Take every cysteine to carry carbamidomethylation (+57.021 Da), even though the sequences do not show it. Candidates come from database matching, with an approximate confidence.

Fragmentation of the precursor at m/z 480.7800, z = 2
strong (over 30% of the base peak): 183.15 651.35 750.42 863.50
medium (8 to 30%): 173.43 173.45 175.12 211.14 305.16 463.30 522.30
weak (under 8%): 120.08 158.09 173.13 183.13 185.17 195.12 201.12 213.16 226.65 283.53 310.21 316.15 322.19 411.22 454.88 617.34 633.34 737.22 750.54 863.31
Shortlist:
  PLVESIFR | confident
Mods: none
Elemental formula: C45H73N11O12
Precursor mass error: +1.5 ppm
Share of listed intensity explained: 82%
Source protein: Kinesin-like protein KIF2B (Kif2b, Q8C0N1)
Assignments:
175.12,y1
322.19,y2
522.30,y4
651.35,y5
750.42,y6
863.50,y7
211.14,b2
310.21,b3
158.09,y1-NH3
305.16,y2-NH3
633.34,y5-H2O
183.15,a2
173.13,internal SI-CO
185.17,internal LV-CO
201.12,internal SI
213.16,internal LV
316.15,internal VES
120.08,Imm-F

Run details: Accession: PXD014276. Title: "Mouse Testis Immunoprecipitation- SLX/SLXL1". Taxon: Mus musculus. The protease used was trypsin. The data were collected using HCD fragmentation.